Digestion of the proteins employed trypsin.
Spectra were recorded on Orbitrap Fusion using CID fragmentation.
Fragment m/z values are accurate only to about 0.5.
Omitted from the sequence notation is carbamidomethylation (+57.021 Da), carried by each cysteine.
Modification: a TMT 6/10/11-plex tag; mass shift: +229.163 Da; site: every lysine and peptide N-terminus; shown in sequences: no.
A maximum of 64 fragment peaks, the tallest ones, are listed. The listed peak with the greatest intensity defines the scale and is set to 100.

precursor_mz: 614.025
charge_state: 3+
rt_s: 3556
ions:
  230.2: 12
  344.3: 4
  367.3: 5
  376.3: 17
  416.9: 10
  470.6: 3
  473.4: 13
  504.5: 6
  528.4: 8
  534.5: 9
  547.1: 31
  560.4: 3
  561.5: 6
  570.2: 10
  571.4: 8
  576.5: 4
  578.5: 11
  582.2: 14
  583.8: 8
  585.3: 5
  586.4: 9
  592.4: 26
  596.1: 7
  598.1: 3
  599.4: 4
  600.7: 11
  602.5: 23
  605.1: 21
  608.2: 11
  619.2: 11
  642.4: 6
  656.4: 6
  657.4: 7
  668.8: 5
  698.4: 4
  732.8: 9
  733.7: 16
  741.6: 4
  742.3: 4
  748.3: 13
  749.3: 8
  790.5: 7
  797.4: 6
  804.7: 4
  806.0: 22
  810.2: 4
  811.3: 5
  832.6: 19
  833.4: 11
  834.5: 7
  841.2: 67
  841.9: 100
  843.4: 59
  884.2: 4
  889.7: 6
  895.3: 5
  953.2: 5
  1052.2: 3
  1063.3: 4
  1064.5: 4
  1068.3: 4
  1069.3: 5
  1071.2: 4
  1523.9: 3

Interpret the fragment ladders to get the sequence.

The precursor has m/z 614.025 and charge 3+, which gives a neutral mass of 1839.053 Da.

y-ion ladder, read starting at the C-terminus, from H2O plus a proton (19.018):
y1 376.3: +357.3 = K(+229.16)
y2 733.7: +357.4 = K(+229.16)
y3 832.6: +98.9 = V
Gap from the last y ion to MH+: 1007.5 = unidentified residues

b series, N-terminal end first, starting from the mass of a proton (1.007):
b1 344.3: +343.3 = N with the terminal +229.16
b3 619.2: +274.9 = maybe C(+57.02) + D, or F + Q, or M(+15.99) + Q; order not shown
b4 748.3: +129.1 = E
b5 895.3: +147.0 = F

From b 895.3, y 832.6 and the neutral mass: 113.2 = L/I

Putting the steps together: N<gap 274.9>EFLVKK. This is not a full sequence. Any L could be I.

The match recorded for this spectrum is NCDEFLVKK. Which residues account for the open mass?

- C[Carbamidomethyl]D: calculated 275.058, observed 274.9
Its calculated mass is 1839.053 Da, and the precursor gives 1839.053.

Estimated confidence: confident, 99%
Fragment annotation: b1+ (344.3), y2++ (367.3), y1+ (376.3), y3++ (416.9), y4++ (473.4), y5++ (547.1), y6-H2O++ (602.5), precursor-H2O+++ (608.2), b3+ (619.2), y7++ (668.8), b8++ (732.8), y2+ (733.7), b4+ (748.3), y3+ (832.6), b5+ (895.3)